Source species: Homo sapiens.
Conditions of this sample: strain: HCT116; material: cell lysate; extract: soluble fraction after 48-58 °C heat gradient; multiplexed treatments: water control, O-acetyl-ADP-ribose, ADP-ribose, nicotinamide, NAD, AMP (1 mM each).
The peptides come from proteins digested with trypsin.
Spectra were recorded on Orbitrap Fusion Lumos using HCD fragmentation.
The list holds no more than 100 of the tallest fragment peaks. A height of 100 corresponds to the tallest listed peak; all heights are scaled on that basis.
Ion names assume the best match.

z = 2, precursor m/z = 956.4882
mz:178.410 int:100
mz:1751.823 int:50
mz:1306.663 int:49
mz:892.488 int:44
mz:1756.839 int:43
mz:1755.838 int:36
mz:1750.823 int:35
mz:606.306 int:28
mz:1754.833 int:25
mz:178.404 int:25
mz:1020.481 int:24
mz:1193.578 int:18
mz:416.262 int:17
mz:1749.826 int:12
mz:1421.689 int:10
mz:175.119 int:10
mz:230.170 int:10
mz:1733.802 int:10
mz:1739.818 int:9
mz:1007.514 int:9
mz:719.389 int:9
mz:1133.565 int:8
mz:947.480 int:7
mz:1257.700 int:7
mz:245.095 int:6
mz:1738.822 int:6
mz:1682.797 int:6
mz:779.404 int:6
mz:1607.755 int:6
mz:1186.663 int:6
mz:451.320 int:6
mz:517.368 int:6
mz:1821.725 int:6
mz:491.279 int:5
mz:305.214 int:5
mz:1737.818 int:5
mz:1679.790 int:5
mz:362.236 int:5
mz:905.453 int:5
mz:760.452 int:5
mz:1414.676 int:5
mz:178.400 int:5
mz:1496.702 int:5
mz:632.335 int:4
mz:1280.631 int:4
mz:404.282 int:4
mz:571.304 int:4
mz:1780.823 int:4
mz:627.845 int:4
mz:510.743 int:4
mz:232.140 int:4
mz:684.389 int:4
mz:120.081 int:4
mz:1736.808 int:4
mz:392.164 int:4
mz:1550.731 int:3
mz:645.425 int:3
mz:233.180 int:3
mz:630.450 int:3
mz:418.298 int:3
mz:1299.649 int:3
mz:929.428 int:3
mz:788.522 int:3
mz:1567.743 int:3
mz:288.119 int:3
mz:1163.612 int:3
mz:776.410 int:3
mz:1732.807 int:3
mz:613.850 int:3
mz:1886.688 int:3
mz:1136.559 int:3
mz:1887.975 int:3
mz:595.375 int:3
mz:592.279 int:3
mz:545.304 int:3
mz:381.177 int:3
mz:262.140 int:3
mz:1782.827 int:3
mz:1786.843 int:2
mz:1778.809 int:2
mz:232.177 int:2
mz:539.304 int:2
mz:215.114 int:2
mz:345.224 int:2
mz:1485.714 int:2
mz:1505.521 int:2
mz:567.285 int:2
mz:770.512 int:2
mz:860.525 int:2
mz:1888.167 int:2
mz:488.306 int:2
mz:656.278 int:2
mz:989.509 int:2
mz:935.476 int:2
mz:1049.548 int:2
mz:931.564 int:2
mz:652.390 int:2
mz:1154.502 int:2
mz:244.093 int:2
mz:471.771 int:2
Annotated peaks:
immonium F	120.08
y1	175.12
y2-NH3	215.11
y2	232.14
int SEA	288.12
intact tag	305.21
y3	345.22
b1	362.24
y4	416.26
b2	491.28
y5	545.30
b3	606.31
y6	632.34
b4	719.39
b5	776.41
y7	779.40
y8	892.49
b6	905.45
p-H2O²⁺	947.48
y9-H2O	989.51
y9	1007.51
b7	1020.48
b8	1133.57
y10	1136.56
y11	1193.58
b9	1280.63
y12	1306.66
y13	1421.69
b11	1496.70
y14	1550.73
b12	1567.74
Ranking: {"(tmtpro)-GEDIGEDLFSEALGR": "99%"}
Modifications: a TMTpro tag on the N-terminus; Theoretical neutral mass: 1910.9546 Da; Mass error: +3.8 ppm; Matched intensity: 36%; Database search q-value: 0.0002; Measured neutral mass: 1910.962 Da